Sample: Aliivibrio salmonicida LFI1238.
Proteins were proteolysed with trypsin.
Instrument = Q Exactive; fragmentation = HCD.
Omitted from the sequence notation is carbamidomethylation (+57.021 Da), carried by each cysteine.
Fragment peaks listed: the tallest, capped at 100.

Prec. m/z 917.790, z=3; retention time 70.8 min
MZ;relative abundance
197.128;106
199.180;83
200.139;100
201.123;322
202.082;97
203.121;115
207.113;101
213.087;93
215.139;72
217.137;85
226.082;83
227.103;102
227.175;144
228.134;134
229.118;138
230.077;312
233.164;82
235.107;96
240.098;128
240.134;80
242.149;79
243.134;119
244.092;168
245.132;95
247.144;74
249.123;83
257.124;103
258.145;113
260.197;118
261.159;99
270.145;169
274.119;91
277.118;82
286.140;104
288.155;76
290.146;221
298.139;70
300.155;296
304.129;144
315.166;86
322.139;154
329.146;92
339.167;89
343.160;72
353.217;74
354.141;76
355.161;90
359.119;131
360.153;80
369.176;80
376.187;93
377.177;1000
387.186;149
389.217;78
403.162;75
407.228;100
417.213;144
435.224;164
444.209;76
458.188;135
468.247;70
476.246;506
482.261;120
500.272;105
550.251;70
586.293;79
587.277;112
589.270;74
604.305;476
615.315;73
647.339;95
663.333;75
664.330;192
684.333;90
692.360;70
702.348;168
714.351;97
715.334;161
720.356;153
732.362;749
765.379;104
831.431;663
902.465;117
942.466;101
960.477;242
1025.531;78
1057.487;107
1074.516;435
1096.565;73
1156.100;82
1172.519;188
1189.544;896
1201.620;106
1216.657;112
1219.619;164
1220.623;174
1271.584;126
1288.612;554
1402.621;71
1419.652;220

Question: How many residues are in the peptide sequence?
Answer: Residues: 25.

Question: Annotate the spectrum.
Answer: 200.139 int VQ-CO; 201.123 b2; 202.082 int DN-CO; 207.113 int SF-CO; 215.139 int EL-CO; 217.137 int LM-CO; 226.082 int NE-H2O; 228.134 int VQ; 229.118 int LD; 230.077 int DN; 233.164 int FL-CO; 235.107 int SF; 240.134 int GIS-H2O; 243.134 int EL; 244.092 int NE; 245.132 int LM; 257.124 int QQ; 258.145 int GIS; 261.159 int FL; 270.145 b3-H2O; 286.140 int LDG; 288.155 b3; 290.146 y2; 300.155 int LGE; 304.129 int SSF-H2O; 315.166 int QVS; 322.139 int SSF; 329.146 int VDN; 343.160 int NEV; 359.119 int DNE; 360.153 y3-NH3; 376.187 int FLD; 377.177 y3; 387.186 int SLGE; 407.228 a4; 417.213 b4-H2O; 435.224 b4; 458.188 int VDNE; 476.246 y4; 586.293 y5-H2O; 587.277 y5-NH3; 604.305 y5; 663.333 b6; 692.360 a7; 702.348 b7-H2O; 714.351 y6-H2O; 715.334 y6-NH3; 720.356 b7; 732.362 y6; 831.431 y7; 902.465 b9-H2O; 942.466 y8-H2O; 960.477 y8; 1057.487 y9-NH3; 1074.516 y9; 1172.519 y10-NH3; 1189.544 y10; 1201.620 b12-H2O; 1219.619 b12; 1220.623 b12 M+1; 1271.584 y11-NH3; 1288.612 y11; 1402.621 y12-NH3; 1419.652 y12

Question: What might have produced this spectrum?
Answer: ISSFLDGISLGELMVDNEVQQVSDR, near certain

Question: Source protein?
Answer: HTH-type transcriptional regulator IscR (iscR, B6EGX4), residues 117 to 141.

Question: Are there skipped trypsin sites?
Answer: Count: 0.